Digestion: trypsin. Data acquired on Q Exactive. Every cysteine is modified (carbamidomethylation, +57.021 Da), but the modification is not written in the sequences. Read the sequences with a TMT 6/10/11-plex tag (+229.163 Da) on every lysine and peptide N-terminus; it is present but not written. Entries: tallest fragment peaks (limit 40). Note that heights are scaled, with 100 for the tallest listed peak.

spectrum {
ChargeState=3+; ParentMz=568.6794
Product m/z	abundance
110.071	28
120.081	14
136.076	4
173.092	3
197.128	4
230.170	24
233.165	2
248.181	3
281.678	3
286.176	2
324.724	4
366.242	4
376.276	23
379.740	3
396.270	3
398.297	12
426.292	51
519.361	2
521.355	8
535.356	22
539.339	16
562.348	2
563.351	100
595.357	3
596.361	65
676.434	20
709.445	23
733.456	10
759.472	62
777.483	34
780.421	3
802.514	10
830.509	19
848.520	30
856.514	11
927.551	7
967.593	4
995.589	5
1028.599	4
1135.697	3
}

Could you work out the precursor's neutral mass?
Neutral mass: 1703.016 Da; formula: (m/z − 1.00728) × 3.

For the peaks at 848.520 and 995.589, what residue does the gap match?
Taking the difference yields 147.069, in agreement with phenylalanine (F), residue mass 147.068.

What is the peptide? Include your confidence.
PVHLTAFLGYK (confident)

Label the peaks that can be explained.
Imm-H at 110.071; Imm-F at 120.081; Imm-Y at 136.076; internal TA at 173.092; whole tag at 230.170; internal LTA at 286.176; y1+ at 376.276; a2+ at 398.297; b2+ at 426.292; a3+ at 535.356; y2+ at 539.339; b3+ at 563.351; y3+ at 596.361; b4+ at 676.434; y4+ at 709.445; b5-H2O+ at 759.472; b5+ at 777.483; b6-H2O+ at 830.509; b6+ at 848.520; y5+ at 856.514; y6+ at 927.551; a7+ at 967.593; b7+ at 995.589; y7+ at 1028.599

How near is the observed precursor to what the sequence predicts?
Calculated m/z 568.6798 implies an error of -0.7 ppm.

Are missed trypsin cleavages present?
None were missed.

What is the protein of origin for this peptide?
Large ribosomal subunit protein uL3 (RPL3, P39023), residues 40 to 50; the same sequence is also encoded elsewhere (other genes: 1).